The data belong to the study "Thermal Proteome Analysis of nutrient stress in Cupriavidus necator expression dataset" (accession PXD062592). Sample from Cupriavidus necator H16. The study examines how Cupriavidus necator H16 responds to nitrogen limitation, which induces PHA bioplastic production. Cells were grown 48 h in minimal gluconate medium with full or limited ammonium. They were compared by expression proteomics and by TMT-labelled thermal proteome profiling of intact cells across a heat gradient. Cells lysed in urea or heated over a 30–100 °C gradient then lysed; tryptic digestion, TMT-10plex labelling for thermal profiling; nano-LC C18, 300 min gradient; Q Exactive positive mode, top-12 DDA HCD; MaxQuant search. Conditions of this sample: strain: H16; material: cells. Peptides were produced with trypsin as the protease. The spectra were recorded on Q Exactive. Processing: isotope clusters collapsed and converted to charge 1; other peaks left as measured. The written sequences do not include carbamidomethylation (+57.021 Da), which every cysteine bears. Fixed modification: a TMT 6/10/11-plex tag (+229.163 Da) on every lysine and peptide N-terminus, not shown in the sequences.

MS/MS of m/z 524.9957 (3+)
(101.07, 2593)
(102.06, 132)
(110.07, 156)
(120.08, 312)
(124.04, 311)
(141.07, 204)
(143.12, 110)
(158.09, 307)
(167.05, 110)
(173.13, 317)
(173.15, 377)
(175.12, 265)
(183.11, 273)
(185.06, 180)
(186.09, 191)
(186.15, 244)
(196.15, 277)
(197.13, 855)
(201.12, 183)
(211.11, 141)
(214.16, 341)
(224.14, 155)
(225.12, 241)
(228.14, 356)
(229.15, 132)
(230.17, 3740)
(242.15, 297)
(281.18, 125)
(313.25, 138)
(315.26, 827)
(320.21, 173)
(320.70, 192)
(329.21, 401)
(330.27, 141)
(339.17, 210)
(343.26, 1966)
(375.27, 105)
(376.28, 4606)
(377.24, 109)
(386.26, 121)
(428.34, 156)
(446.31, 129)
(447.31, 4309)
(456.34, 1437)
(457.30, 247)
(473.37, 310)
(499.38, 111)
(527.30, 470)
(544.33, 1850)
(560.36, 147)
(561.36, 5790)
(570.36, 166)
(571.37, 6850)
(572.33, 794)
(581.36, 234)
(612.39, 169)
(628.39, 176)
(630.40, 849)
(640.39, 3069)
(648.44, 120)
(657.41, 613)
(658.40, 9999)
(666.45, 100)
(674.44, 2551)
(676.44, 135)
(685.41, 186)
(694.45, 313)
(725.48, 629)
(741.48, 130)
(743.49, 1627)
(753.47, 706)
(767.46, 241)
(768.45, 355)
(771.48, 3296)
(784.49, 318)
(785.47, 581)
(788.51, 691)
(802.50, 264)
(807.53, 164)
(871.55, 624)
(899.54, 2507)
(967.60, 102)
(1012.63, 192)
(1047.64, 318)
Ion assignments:
376.28  y1+ +K
447.31  y2+ +A
561.36  y3+ +N
281.18  y3++
674.44  y4+ +L
802.50  y5+ +Q
343.26  b1+ +L
456.34  b2+ +L
571.37  b3+ +D
658.40  b4+ +S
771.48  b5+ +L
899.54  b6+ +Q
1012.63  b7+ +L
544.33  y3-NH3+
657.41  y4-NH3+
329.21  y4-NH3++
785.47  y5-NH3+
640.39  b4-H2O+
753.47  b5-H2O+
315.26  a1+
428.34  a2+
630.40  a4+
743.49  a5+
871.55  a6+
158.09  int(NA-CO)
173.13  int(SL-CO)
183.11  int(SL-H2O)
186.09  int(NA)
201.12  int(SL)
214.16  int(LQ-CO)
228.14  int(LN)
242.15  int(LQ)
101.07  Q immonium
230.17  whole tag
Proposed peptide: LLDSLQLNAK
Posterior probability: 0.99
Competing matches: none
PTMs: only the fixed ones | Molecular formula: C65[13C]8H127N15[15N]2O20 | Monoisotopic mass: 1571.9652 Da | Error: +0.0 ppm | Matched intensity: 84% | Observed mass: 1571.965 Da